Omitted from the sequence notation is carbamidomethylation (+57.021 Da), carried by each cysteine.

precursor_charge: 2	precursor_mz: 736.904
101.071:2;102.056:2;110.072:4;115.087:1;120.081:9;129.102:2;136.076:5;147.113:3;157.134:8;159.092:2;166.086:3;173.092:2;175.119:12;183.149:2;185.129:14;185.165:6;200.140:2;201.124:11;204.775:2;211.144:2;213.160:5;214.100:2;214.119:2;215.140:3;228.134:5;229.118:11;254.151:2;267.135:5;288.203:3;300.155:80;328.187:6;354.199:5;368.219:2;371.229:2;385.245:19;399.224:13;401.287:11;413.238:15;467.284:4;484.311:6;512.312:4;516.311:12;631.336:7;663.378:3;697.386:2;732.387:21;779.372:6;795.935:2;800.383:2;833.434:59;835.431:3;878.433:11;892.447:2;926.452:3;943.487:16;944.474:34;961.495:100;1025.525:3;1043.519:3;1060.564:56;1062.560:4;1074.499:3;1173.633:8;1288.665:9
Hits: {"LADLVQTTDDLLR": 0.99}
Modified residues: none; Chemical formula: C63H109N17O23; Calculated monoisotopic mass: 1471.7882 Da; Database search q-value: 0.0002; Protein: Armadillo repeat-containing protein gudu (gudu, Q9VM21); Organism: Drosophila melanogaster; Measured neutral mass: 1471.793 Da
Peak labels: {"175.119": "y1", "288.203": "y2", "401.287": "y3", "516.311": "y4", "631.336": "y5", "732.387": "y6", "833.434": "y7", "961.495": "y8", "1060.564": "y9", "1173.633": "y10", "1288.665": "y11", "185.129": "b2", "300.155": "b3", "413.238": "b4", "512.312": "b5", "943.487": "y8-18", "944.474": "y8-17", "157.134": "a2", "385.245": "a4", "484.311": "a5", "185.165": "int LV-28", "200.140": "int VQ-28", "201.124": "int DL-28", "213.160": "int LV", "228.134": "int VQ", "229.118": "int DL", "328.187": "int DLV", "399.224": "int ADLV", "101.071": "Imm-Q"}

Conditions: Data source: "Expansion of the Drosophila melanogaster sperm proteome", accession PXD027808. The analysed material came from Drosophila melanogaster. Sample conditions: strain: w1118; material: sperm from seminal vesicles; time: 7 days old; medium: cornmeal medium. Proteolysis was carried out with trypsin. Source instrument: Q Exactive.